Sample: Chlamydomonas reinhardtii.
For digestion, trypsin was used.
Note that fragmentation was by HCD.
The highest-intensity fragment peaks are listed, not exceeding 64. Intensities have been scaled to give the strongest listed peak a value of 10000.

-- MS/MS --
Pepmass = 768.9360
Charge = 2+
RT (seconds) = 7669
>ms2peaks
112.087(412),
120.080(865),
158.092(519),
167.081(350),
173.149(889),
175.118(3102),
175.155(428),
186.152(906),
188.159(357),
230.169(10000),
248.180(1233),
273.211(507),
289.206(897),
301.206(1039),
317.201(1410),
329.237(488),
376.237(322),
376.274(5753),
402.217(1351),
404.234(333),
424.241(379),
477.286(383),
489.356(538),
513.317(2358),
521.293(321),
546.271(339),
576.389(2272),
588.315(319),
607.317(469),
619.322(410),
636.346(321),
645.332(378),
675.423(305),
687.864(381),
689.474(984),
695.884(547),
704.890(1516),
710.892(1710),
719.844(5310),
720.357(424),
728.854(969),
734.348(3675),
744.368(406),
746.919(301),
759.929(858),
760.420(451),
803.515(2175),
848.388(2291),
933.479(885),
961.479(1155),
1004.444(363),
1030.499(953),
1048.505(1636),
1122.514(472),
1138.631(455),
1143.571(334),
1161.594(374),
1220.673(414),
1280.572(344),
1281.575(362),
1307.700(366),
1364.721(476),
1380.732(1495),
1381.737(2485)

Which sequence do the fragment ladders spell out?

Precursor m/z = 768.9360, charge = 2+, neutral mass = 1535.857 Da.

y series, read from the C-terminus, beginning at water plus a proton (19.018):
y1 376.274: +357.256 = K(+229.16)
y2 489.356: +113.082 = L/I
y3 576.389: +87.033 = S
y4 689.474: +113.085 = L/I
y5 803.515: +114.041 = N
y 1220.673: +417.158 = residues not identified by this step
Difference between MH+ and the last y ion: 316.19 = S with the terminal +229.16

b ladder, read from the N-terminal end, beginning with a proton (1.007):
b1 317.201: +316.194 = S with the terminal +229.16
b2 404.234: +87.033 = S
b4 619.322: +215.088 = a gap that fits N + T, or Q + S (order open)
b5 734.348: +115.026 = D
b6 848.388: +114.040 = N
b7 961.479: +113.091 = L/I
b8 1048.505: +87.026 = S
b9 1161.594: +113.089 = L/I
Last b ion to whole peptide (MH+, less water): 357.26 = K(+229.16)

Together the steps give (+229.16)-SS<gap 215.088>DNLSLK(+229.16), with each open stretch written as its mass. Mass does not tell L from I, so L stands for either.

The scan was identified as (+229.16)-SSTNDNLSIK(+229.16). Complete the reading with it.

TN weighs 215.091, for the gap of 215.088.
Its calculated mass is 1535.856 Da, and the precursor gives 1535.857.

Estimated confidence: 99%
Ions assigned:
230.169	tag ion
376.274	y1
734.348	b5
848.388	b6
576.389	y3
803.515	y5
1048.505	b8
317.201	b1
961.479	b7
689.474	y4
1030.499	b8-H2O
289.206	a1
933.479	a7
759.929	precursor-H2O^2
489.356	y2
760.420	precursor-NH3^2
1220.673	y9
619.322	b4
477.286	a3
1161.594	b9
1143.571	b9-H2O
404.234	b2
376.237	a2